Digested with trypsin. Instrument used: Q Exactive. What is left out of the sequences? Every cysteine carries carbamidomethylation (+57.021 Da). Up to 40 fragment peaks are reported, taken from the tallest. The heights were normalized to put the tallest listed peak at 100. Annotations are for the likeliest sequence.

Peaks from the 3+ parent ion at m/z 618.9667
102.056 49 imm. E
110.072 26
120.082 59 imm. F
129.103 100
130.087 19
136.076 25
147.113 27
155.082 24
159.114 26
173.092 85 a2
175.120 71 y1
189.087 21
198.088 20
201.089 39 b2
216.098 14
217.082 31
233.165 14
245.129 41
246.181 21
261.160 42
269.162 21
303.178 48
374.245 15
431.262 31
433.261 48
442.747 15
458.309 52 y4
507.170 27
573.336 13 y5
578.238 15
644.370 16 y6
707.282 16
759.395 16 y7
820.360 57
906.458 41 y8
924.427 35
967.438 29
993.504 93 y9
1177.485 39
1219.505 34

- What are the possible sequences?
  AETDTESKSFDADVAIR
How sure: firm

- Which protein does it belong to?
  DUF4878 domain-containing protein (HMPREF9195_01816, A0AA87TED2, Treponema medium), residues 23 to 39.

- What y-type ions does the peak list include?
  y1, y4, y5, y6, y7, y8 and y9.

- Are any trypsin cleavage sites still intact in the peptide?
  Yes; the enzyme missed 1, after K8.

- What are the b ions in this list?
  b2.